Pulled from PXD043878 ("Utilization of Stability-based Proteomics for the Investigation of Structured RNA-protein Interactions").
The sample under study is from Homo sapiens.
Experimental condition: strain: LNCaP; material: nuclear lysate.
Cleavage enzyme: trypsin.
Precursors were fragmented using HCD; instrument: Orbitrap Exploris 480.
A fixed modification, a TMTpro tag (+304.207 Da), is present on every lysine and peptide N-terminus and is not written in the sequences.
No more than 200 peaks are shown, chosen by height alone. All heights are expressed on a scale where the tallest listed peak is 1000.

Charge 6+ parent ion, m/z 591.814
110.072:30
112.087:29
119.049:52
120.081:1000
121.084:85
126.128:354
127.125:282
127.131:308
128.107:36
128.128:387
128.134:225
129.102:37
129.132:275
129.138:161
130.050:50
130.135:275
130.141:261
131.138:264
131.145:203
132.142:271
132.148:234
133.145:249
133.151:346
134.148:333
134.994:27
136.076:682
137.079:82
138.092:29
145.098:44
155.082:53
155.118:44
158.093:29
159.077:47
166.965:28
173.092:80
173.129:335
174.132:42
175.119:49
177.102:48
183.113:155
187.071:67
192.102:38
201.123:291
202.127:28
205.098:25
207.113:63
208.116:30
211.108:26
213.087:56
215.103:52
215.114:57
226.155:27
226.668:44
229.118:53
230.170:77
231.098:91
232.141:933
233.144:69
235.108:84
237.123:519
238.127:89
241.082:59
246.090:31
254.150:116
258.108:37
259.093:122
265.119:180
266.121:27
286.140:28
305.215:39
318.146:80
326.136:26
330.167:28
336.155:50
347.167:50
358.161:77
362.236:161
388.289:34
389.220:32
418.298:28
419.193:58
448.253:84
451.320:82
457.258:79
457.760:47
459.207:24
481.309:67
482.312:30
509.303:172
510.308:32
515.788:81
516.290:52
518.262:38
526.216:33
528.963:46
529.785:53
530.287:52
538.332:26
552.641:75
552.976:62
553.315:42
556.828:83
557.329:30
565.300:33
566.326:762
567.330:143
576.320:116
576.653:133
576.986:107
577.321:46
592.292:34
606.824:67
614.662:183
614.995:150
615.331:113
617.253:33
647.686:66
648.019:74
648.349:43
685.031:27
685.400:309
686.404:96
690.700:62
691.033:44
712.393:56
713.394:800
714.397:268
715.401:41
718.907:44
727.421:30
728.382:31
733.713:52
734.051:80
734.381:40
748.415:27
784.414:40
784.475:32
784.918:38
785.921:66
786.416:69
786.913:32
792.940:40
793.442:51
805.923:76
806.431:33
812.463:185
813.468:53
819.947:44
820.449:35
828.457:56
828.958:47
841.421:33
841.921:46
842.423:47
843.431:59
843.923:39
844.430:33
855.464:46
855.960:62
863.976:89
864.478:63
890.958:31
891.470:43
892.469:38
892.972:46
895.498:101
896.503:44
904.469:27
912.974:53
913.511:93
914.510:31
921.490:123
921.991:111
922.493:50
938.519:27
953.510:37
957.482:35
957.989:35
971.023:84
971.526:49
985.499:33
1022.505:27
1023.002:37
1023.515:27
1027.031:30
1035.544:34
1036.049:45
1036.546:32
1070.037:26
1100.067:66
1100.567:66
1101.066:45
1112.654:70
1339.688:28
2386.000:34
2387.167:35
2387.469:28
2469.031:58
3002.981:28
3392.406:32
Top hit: GFGFVTYATVEEVDAAMNARPHKVDGR
How sure: 99%
Chemical formula: C145[13C]14H247N39[15N]4O46S
Calculated mass: 3544.8382 Da
Backbone bonds with an ion: 18 of 26
Observed mass: 3544.840 Da
Residues whose order the peaks leave open: Y7-V10, N18-R20, P21-V24
Marked peaks: imm H 110.072 | imm R-NH3 112.087 | imm F 120.081 | imm F isotope 121.084 | reporter ion 126.128 | reporter ion 127.125 | reporter ion 127.131 | reporter ion 128.128 | reporter ion 128.134 | reporter ion 129.132 | reporter ion 129.138 | reporter ion 130.135 | reporter ion 130.141 | reporter ion 131.138 | reporter ion 131.145 | reporter ion 132.142 | reporter ion 132.148 | reporter ion 133.145 | reporter ion 133.151 | reporter ion 134.148 | imm Y 136.076 | imm Y isotope 137.079 | int. AT-CO 145.098 | int. AT-H2O 155.082 | y(1)-NH3+ 158.093 | int. DA-CO 159.077 | int. AT 173.092 | int. VT-CO 173.129 | int. VT-CO isotope 174.132 | y(1)+ 175.119 | int. FG-CO 177.102 | int. VT-H2O 183.113 | int. DA 187.071 | int. VT 201.123 | int. VT isotope 202.127 | int. FG 205.098 | int. YA-CO 207.113 | int. VE-H2O 211.108 | int. VD 215.103 | y(2)-NH3+ 215.114 | int. VE 229.118 | int. EE-CO 231.098 | y(2)+ 232.141 | y(2)+ isotope 233.144 | int. YA 235.108 | int. TY-CO 237.123 | int. TY-CO isotope 238.127 | int. EE-H2O 241.082 | int. MN 246.090 | int. DAA 258.108 | int. EE 259.093 | int. TY 265.119 | int. TY isotope 266.121 | int. VDA 286.140 | intact tag 305.215 | int. TYA-H2O 318.146 | int. TVE 330.167 | int. TYA 336.155 | y(3)+ 347.167 | int. VEE 358.161 | b(1)+ 362.236 | int. TVEE 459.207 | a(2)+ 481.309 | a(2)+ isotope 482.312 | b(2)+ 509.303 | b(2)+ isotope 510.308 | y(11)+++ 528.963 | a(3)+ 538.332 | y(12)+++ 552.641 | y(12)+++ isotope 552.976 | y(12)+++ 2nd isotope 553.315 | y(7)++ 556.828 | y(7)++ isotope 557.329 | b(3)+ 566.326 | b(3)+ isotope 567.330 | y(13)+++ 576.320 | y(13)+++ isotope 576.653 | y(13)+++ 2nd isotope 576.986 | y(13)+++ 3rd isotope 577.321 | y(14)+++ 614.662 | y(14)+++ isotope 614.995 | y(14)+++ 2nd isotope 615.331 | y(15)+++ 647.686 | y(15)+++ isotope 648.019 | y(15)+++ 2nd isotope 648.349 | a(4)+ 685.400 | a(4)+ isotope 686.404 | y(16)+++ 690.700 | y(16)+++ isotope 691.033 | b(4)+ 713.394 | b(4)+ isotope 714.397 | b(4)+ 2nd isotope 715.401 | y(10)-NH3++ 718.907 | y(10)++ 727.421 | y(17)+++ 733.713 | y(17)+++ isotope 734.051 | y(17)+++ 2nd isotope 734.381 | y(11)++ 792.940 | y(11)++ isotope 793.442 | b(5)+ 812.463 | b(5)+ isotope 813.468 | y(12)-NH3++ 819.947 | y(12)-NH3++ isotope 820.449 | y(12)++ 828.457 | y(12)++ isotope 828.958 | y(13)-NH3++ 855.464 | y(13)-NH3++ isotope 855.960 | y(13)++ 863.976 | y(13)++ isotope 864.478 | b(6)-H2O+ 895.498 | b(6)-H2O+ isotope 896.503 | y(14)-NH3++ 912.974 | b(6)+ 913.511 | b(6)+ isotope 914.510 | y(14)++ 921.490 | y(14)++ isotope 921.991 | y(14)++ 2nd isotope 922.493 | y(15)++ 971.023 | y(15)++ isotope 971.526 | y(16)-NH3++ 1027.031 | y(16)++ 1035.544 | y(16)++ isotope 1036.049 | y(16)++ 2nd isotope 1036.546 | y(17)++ 1100.067 | y(17)++ isotope 1100.567 | y(17)++ 2nd isotope 1101.066 | y(7)+ 1112.654